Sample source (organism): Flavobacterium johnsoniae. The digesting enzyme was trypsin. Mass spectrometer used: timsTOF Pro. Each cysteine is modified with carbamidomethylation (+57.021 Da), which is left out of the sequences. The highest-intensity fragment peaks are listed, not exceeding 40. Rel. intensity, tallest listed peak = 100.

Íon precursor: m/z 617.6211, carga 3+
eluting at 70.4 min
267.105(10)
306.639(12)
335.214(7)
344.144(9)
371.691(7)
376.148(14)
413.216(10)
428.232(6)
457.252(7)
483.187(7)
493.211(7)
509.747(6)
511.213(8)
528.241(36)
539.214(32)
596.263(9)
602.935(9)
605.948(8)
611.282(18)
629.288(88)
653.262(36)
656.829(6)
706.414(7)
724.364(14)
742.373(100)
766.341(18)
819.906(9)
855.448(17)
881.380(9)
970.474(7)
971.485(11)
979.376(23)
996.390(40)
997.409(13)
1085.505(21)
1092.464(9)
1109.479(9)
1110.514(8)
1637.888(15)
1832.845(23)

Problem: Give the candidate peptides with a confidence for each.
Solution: PDYYNLDDLLTDEHK - confident

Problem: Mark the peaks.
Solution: 306.64 -> y5-NH3(2+); 344.14 -> int. LDD; 371.69 -> y6(2+); 376.15 -> b3; 413.22 -> y3; 428.23 -> y7(2+); 483.19 -> int. TDEH; 511.21 -> y4-NH3; 528.24 -> y4; 539.21 -> b4; 611.28 -> y5-H2O; 629.29 -> y5; 653.26 -> b5; 656.83 -> y11(2+); 724.36 -> y6-H2O; 742.37 -> y6; 766.34 -> b6; 855.45 -> y7; 881.38 -> b7; 970.47 -> y8; 979.38 -> b8-NH3; 996.39 -> b8; 1085.51 -> y9; 1092.46 -> b9-NH3; 1109.48 -> b9